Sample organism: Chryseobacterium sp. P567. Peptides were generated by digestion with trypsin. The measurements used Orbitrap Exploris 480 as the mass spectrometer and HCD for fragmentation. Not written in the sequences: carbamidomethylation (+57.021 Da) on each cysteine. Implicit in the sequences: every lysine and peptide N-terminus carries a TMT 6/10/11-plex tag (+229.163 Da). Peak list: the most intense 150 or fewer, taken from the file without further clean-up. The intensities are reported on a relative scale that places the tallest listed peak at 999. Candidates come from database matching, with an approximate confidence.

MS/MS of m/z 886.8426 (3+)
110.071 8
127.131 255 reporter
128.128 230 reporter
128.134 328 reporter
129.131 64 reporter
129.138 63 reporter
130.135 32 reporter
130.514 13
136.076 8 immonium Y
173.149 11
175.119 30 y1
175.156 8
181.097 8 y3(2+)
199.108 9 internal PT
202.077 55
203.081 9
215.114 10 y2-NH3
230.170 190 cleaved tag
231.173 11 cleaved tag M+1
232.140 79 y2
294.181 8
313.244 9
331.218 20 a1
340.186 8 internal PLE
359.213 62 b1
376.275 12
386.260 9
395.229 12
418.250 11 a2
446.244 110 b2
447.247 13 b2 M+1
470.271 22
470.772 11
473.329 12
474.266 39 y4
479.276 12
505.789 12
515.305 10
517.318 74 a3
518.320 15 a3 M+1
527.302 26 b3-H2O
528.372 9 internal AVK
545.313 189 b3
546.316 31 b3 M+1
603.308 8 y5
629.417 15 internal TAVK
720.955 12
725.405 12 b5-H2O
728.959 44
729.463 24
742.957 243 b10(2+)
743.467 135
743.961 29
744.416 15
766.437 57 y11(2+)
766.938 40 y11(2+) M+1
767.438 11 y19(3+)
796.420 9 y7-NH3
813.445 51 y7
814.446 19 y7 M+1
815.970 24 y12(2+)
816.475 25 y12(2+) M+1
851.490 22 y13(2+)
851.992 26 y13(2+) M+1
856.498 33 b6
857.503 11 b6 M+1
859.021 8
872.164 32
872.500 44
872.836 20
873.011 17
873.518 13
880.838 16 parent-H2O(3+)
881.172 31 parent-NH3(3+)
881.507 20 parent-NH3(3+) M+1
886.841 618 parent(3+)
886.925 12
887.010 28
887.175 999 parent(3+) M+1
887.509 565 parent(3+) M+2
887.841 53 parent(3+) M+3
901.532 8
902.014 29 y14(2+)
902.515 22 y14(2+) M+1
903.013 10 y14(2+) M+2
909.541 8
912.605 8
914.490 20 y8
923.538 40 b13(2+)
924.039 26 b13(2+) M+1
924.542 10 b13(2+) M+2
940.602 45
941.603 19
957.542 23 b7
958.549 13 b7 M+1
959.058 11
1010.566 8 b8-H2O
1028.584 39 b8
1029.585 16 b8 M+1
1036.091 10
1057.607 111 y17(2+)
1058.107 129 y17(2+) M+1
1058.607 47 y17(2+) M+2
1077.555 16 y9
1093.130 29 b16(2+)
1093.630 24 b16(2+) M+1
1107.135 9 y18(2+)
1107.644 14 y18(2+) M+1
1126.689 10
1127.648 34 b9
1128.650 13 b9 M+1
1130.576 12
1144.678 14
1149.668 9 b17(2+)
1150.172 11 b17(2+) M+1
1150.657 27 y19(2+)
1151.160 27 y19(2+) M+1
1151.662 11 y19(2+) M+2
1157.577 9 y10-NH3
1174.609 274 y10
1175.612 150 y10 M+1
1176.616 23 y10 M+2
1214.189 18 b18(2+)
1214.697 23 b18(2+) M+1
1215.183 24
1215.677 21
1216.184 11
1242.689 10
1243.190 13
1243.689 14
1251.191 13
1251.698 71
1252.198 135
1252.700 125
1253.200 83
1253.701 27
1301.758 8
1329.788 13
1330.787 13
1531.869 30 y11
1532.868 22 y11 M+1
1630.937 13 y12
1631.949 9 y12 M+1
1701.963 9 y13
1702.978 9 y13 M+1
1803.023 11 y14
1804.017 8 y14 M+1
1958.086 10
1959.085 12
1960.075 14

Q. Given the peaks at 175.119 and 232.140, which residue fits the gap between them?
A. They sit 57.021 apart, and that matches glycine (G) (residue mass 57.021).

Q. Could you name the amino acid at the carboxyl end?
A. Residue: arginine (R).

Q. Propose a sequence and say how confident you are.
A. Q[Deamidated]SVPTITAVKPYTPLELEGR
Match confidence: 0.99